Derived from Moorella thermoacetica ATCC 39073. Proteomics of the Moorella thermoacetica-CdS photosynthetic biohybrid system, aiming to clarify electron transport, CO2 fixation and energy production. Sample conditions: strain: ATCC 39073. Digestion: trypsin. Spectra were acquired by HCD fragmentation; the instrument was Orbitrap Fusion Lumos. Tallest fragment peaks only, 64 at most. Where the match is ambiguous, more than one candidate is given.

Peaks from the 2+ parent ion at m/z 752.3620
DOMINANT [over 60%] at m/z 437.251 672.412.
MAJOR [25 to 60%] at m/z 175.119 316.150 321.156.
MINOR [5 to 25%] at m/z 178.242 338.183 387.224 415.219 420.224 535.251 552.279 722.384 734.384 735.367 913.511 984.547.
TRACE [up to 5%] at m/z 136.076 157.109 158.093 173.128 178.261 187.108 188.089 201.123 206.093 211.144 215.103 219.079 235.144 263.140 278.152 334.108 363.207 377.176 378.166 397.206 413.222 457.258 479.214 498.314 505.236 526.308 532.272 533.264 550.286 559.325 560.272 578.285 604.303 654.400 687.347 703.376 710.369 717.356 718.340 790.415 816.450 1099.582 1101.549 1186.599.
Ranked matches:
* ADM[+15.9949]ADAPLVVQSDR (confidence 85%)
* anything else (confidence 15%)
Mods: oxidation on M3; Formula: C61H102N18O24S; Monoisotopic mass: 1502.7035 Da
Fragment annotation: y1 +R at 175.12, y3 +SD at 377.18, y4 +Q at 505.24, y5 +V at 604.30, y6 +V at 703.38, y7 +L at 816.45, y8 +P at 913.51, y8^2 at 457.26, y9 +A at 984.55, y10 +D at 1099.58, y10^2 at 550.29, b3 +ADM[+15.9949] at 334.11, y1-H2O at 157.11, y1-NH3 at 158.09